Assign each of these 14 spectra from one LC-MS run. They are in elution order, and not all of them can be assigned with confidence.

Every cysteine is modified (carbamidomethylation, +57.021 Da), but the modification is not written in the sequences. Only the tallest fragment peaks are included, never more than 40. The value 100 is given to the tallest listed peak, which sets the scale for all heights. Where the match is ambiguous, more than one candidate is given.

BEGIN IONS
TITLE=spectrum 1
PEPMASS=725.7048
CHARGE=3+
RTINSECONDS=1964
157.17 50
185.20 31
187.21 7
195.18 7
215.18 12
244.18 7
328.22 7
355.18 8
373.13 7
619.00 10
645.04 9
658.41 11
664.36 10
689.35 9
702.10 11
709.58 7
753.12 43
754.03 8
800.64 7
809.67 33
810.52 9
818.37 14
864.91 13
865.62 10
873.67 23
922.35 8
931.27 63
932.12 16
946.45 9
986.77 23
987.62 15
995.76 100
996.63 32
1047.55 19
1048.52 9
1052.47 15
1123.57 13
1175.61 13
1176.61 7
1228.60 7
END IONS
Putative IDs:
  ALEDQLSEIKTKEEEQQR isolated at M+1 99%
Backbone bonds with an ion: 13 of 17
What each peak is:
689.35: y5+
818.37: y6+
946.45: y7+
1047.55: y8+
1175.61: y9+
645.04: y10++
709.58: y11++
753.12: y12++
809.67: y13++
873.67: y14++
931.27: y15++
995.76: y16++
664.36: y16+++
1052.47: y17++
702.10: y17+++
185.20: b2+
215.18: b4++
1228.60: b11+
800.64: y13-H2O++
986.77: y16-H2O++
157.17: a2+ or y1-H2O+
1048.52: y8+ 13C
1176.61: y9+ 13C

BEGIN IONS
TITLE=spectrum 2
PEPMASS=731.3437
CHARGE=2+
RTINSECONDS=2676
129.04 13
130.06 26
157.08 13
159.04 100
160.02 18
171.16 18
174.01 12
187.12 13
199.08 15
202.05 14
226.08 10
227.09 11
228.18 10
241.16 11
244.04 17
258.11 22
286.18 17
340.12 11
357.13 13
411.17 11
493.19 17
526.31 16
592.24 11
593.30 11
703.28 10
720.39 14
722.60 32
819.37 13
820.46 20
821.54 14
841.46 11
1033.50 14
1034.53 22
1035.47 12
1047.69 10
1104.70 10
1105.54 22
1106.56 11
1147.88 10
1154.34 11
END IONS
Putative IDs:
  QDLADVVQVCEGK isolated at M+1 60%
What each peak is:
493.19: y4+
592.24: y5+
720.39: y6+
819.37: y7+
1033.50: y9+
244.04: b2+
357.13: b3+
129.04: y1-H2O+
130.06: y1-NH3+
187.12: y2-NH3+
703.28: y6-NH3+
226.08: b2-H2O+
227.09: b2-NH3+
340.12: b3-NH3+
411.17: b4-NH3+
526.31: b5-NH3+
841.46: a8+

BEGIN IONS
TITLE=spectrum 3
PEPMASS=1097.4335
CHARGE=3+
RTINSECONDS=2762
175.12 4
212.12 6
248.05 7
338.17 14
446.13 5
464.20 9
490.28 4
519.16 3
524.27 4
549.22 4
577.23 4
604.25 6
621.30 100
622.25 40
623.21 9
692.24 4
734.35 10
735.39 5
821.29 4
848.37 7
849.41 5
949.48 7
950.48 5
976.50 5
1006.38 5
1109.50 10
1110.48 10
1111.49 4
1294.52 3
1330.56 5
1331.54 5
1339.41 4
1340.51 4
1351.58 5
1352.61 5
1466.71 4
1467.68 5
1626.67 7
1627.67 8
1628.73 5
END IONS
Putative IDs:
  SCTDIDECEDNPNICDGGQCTNIPGEYR isolated at M+1 85%
Backbone bonds with an ion: 18 of 27
What each peak is:
175.12: y1+
338.17: y2+
524.27: y4+
621.30: y5+
734.35: y6+
848.37: y7+
949.48: y8+
1109.50: y9+
1294.52: y11+
1351.58: y12+
1466.71: y13+
1626.67: y14+
248.05: b2+
464.20: b4+
577.23: b5+
692.24: b6+
821.29: b7+
1339.41: b11+
604.25: y5-NH3+
446.13: b4-H2O+
1467.68: b26-H2O++
549.22: a5+
622.25: y5+ 13C
735.39: y6+ 13C
849.41: y7+ 13C
950.48: y8+ 13C
1340.51: b11+ 13C
1352.61: y12+ 13C
1627.67: y14+ 13C

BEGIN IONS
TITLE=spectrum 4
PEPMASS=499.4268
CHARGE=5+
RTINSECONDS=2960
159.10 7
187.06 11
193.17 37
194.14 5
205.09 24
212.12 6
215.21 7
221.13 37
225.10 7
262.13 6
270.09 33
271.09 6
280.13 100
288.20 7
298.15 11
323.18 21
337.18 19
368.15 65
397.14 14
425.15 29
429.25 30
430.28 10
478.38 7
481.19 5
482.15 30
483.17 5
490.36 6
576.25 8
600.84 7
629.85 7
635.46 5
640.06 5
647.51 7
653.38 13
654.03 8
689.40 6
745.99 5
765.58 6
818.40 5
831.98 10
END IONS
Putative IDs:
  EWGYASHN(+0.98)GPDHWHELFPNAK 85%
Backbone bonds with an ion: 8 of 20
What each peak is:
429.25: y4+
215.21: y4++
576.25: y5+
689.40: y6+
818.40: y7+
478.38: y8++
745.99: y12++
831.98: y14++
653.38: y17+++
298.15: b2-H2O+
288.20: a2+
159.10: immonium W
430.28: y4+ 13C

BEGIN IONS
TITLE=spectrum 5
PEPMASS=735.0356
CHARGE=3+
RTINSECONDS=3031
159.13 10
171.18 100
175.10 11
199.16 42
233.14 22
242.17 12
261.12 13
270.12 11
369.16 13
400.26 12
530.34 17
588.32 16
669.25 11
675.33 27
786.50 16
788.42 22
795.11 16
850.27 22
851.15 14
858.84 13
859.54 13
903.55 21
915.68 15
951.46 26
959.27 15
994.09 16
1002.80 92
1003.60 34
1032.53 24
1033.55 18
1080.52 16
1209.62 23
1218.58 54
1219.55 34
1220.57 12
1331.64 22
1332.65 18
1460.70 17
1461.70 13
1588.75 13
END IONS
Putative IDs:
  VVSSLQ(+0.98)QEIWEEEDLNRK 60%
  VVSSLQQ(+0.98)EIWEEEDLNRK 15%
  VVSSLQQEIWEEEDLNRK isolated at M+1 15%
What each peak is under the best match:
530.34: y4+
903.55: y7+
1032.53: y8+
1218.58: y9+
1331.64: y10+
1460.70: y11+
1588.75: y12+
795.11: y12++
859.54: y13++
959.27: y15++
1002.80: y16++
669.25: y16+++
199.16: b2+
400.26: y3-NH3+
994.09: y16-H2O++
171.18: a2+
159.13: immonium W
1033.55: y8+ 13C
1219.55: y9+ 13C
1332.65: y10+ 13C
1461.70: y11+ 13C

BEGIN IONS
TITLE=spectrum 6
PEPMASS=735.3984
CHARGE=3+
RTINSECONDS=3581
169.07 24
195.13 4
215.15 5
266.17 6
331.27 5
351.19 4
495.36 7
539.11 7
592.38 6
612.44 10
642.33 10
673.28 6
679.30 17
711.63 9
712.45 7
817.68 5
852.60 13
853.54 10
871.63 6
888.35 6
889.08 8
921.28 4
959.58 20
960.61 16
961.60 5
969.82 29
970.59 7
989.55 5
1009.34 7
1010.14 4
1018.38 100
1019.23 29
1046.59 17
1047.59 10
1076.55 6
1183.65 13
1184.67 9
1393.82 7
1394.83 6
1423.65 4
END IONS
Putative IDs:
  APPPVAYN(+0.98)PIHSPSYPLAALK 70%
  APPPVAYNPIHSPSYPLAALK isolated at M+1 10%
What each peak is under the best match:
331.27: y3+
612.44: y6+
959.58: y9+
1046.59: y10+
1183.65: y11+
592.38: y11++
1393.82: y13+
969.82: y18++
1018.38: y19++
169.07: b2+
266.17: b3+
679.30: y19+++ or b7-NH3+
1047.59: y10+ 13C
1184.67: y11+ 13C
1394.83: y13+ 13C

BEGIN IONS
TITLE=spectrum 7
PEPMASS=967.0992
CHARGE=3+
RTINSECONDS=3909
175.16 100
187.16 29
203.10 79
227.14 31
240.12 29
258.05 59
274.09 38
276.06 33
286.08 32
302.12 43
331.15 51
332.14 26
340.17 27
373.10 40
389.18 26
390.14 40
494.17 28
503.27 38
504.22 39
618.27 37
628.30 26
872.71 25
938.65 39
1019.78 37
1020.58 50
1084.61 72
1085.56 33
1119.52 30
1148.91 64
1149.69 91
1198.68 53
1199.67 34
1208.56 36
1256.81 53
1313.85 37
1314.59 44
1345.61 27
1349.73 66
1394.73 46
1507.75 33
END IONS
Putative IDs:
  MAADDVEEYMIERPEPEFQDLNEK isolated at M+1 70%
  MAADDVEEYMIERPEPEFQ(+0.98)DLNEK 10%
What each peak is under the best match:
276.06: y2+
390.14: y3+
503.27: y4+
618.27: y5+
1119.52: y9+
1345.61: y11+
872.71: y14++
1019.78: y16++
1148.91: y18++
203.10: b2+
274.09: b3+
389.18: b4+
504.22: b5+
1198.68: b20++
175.16: a2+

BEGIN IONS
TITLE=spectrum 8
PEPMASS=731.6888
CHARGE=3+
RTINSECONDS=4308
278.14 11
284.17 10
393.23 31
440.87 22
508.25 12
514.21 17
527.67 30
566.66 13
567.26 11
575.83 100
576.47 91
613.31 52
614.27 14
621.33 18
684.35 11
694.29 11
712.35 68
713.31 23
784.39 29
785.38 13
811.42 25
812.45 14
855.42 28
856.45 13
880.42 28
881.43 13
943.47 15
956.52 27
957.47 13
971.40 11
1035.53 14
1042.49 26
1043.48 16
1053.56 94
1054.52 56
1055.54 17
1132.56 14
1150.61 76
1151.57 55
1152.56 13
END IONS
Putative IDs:
  VPADTEVVCAPPTAYIDFAR isolated at M+1 45%
What each peak is:
393.23: y3+
508.25: y4+
621.33: y5+
784.39: y6+
855.42: y7+
956.52: y8+
1053.56: y9+
1150.61: y10+
575.83: y10++
613.31: b6+
712.35: b7+
811.42: b8+
971.40: b9+
1042.49: b10+
1035.53: y9-H2O+
1132.56: y10-H2O+
694.29: b7-H2O+
684.35: a7+
943.47: a9+
614.27: b6+ 13C
713.31: b7+ 13C
785.38: y6+ 13C
812.45: b8+ 13C
856.45: y7+ 13C
957.47: y8+ 13C
1043.48: b10+ 13C
1054.52: y9+ 13C
1151.57: y10+ 13C

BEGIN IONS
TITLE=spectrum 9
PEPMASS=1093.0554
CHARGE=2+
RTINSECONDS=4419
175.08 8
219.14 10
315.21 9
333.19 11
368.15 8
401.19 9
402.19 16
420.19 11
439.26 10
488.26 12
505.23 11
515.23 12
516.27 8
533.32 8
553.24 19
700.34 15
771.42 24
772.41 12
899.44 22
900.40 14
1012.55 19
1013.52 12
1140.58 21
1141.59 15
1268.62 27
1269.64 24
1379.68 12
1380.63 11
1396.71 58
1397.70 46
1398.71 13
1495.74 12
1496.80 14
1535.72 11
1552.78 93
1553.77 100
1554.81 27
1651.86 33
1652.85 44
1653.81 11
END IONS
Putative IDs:
  FANSLVGVQQQLQ(+0.98)AFNTYR 35%
  FANSLVGVQ(+0.98)QQLQAFNTYR 25%
  FANSLVGVQQ(+0.98)QLQAFNTYR 20%
  FANSLVGVQQQ(+0.98)LQAFNTYR 15%
What each peak is under the best match:
175.08: y1+
439.26: y3+
553.24: y4+
700.34: y5+
900.40: y7+
1013.52: y8+
1141.59: y9+
1269.64: y10+
1397.70: y11+
1496.80: y12+
1553.77: y13+
1652.85: y14+
219.14: b2+
333.19: b3+
420.19: b4+
533.32: b5+
1379.68: y11-H2O+
1535.72: y13-H2O+
315.21: b3-H2O+
402.19: b4-H2O+
515.23: b5-H2O+
899.44: b9-NH3+
1268.62: b12-NH3+
1396.71: b13-H2O+
505.23: a5+
771.42: y6+ or b8-NH3+
1398.71: y11+ 13C
1554.81: y13+ 13C
1653.81: y14+ 13C

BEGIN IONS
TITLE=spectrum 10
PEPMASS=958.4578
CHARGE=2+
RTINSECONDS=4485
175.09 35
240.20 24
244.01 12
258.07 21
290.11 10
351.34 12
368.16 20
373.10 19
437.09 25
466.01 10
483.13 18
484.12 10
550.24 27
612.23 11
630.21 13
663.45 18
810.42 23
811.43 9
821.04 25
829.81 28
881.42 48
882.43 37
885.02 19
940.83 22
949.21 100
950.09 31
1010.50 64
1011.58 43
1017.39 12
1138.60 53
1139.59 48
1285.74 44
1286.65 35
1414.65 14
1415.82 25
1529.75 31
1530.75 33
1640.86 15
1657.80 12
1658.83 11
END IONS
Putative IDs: unidentified

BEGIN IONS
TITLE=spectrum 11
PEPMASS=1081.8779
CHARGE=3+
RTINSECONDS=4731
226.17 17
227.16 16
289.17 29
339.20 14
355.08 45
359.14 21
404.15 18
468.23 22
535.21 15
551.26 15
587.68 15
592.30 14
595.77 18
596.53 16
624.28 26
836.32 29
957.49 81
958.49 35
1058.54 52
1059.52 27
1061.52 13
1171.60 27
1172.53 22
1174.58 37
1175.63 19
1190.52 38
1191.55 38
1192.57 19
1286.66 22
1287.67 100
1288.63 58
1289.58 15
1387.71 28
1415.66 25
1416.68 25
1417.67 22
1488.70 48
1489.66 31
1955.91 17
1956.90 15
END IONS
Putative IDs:
  MQHLNPDPQLIPEQITTDITPECLVSPR isolated at M+1 90%
Backbone bonds with an ion: 12 of 27
What each peak is:
359.14: y3+
957.49: y8+
1058.54: y9+
1171.60: y10+
1286.66: y11+
1387.71: y12+
1488.70: y13+
1955.91: y17+
624.28: b5+
836.32: b7+
1061.52: b9+
1174.58: b10+
587.68: b10++
1287.67: b11+
958.49: y8+ 13C
1059.52: y9+ 13C
1172.53: y10+ 13C
1175.63: b10+ 13C
1288.63: b11+ 13C
1489.66: y13+ 13C

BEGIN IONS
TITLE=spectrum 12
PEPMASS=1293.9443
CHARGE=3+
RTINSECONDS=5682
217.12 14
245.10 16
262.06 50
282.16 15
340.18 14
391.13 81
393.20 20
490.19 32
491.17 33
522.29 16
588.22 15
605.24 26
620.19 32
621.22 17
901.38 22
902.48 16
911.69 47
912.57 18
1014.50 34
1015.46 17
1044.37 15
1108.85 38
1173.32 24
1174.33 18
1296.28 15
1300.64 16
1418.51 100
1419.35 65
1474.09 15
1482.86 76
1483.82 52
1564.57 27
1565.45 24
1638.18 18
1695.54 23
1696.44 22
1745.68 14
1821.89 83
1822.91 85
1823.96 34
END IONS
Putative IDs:
  M(+15.99)NEVDFYEPFMDEPIAIPNKPYTEEELVEFVK isolated at M+1 85%
Backbone bonds with an ion: 11 of 31
What each peak is:
393.20: y3+
522.29: y4+
1821.89: y15+
911.69: y15++
1108.85: y19++
1173.32: y20++
1296.28: y22++
1418.51: y24++
1638.18: y27++
1695.54: y28++
262.06: b2+
391.13: b3+
490.19: b4+
605.24: b5+
1044.37: b8+
245.10: b2-NH3+
588.22: b5-NH3+
1482.86: y25++ or y12+
1822.91: y15+ 13C

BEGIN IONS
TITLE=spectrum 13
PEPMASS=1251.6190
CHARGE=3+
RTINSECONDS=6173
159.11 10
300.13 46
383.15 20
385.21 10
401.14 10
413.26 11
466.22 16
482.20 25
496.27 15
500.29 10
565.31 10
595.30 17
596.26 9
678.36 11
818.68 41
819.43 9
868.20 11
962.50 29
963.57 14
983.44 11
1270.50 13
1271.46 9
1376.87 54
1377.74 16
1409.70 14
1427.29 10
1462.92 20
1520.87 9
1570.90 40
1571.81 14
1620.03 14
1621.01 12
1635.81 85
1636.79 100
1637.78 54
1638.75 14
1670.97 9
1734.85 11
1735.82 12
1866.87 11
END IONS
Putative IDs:
  LGELTVTDATPDSLSLSWMVPEGQ(+0.98)FDHFLVQYR 30%
  LGELTVTDATPDSLSLSWMVPEGQFDHFLVQYR isolated at M+1 15%
What each peak is under the best match:
466.22: y3+
565.31: y4+
678.36: y5+
962.50: y7+
482.20: y7++
1636.79: y13+
1735.82: y14+
1866.87: y15+
818.68: y20+++
1270.50: y21++
1376.87: y23++
1427.29: y24++
1462.92: y25++
1570.90: y27++
1620.03: y28++
1670.97: y29++
300.13: b3+
413.26: b4+
496.27: b5-H2O+
595.30: b6-H2O+
983.44: b10-H2O+
385.21: a4+
159.11: immonium W
963.57: y7+ 13C
1637.78: y13+ 13C

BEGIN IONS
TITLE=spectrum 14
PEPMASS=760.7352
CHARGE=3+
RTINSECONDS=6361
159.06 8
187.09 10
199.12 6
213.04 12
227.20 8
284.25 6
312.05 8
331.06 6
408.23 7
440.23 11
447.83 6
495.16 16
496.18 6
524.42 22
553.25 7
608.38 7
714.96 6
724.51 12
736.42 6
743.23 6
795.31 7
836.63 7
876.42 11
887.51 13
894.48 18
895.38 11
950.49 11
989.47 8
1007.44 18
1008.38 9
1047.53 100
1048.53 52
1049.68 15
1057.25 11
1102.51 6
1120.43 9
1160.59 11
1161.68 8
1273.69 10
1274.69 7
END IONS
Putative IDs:
  MSFSN(+0.98)GVAVLIIPDVQISFGGK 90%
Backbone bonds with an ion: 10 of 21
What each peak is:
408.23: y4+
495.16: y5+
736.42: y7+
950.49: y9+
1047.53: y10+
524.42: y10++
1160.59: y11+
1273.69: y12+
743.23: y14++
227.20: b4++
795.31: b8+
894.48: b9+
447.83: b9++
1007.44: b10+
1120.43: b11+
187.09: y2-NH3+
876.42: b9-H2O+
989.47: b10-H2O+
1102.51: b11-H2O+
496.18: y5+ 13C
895.38: b9+ 13C
1008.38: b10+ 13C
1048.53: y10+ 13C
1161.68: y11+ 13C
1274.69: y12+ 13C

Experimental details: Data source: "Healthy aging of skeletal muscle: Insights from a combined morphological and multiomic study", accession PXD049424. The sample was obtained from Homo sapiens. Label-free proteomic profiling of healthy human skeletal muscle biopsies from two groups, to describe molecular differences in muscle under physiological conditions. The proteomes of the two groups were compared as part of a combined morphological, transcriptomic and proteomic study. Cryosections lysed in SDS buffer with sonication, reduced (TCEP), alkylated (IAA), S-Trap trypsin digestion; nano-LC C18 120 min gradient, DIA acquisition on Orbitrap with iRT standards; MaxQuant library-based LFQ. Peptides were produced with trypsin as the protease. Data were collected with HCD fragmentation on Orbitrap Fusion Lumos. Expect fragment mass errors of up to 0.5 m/z.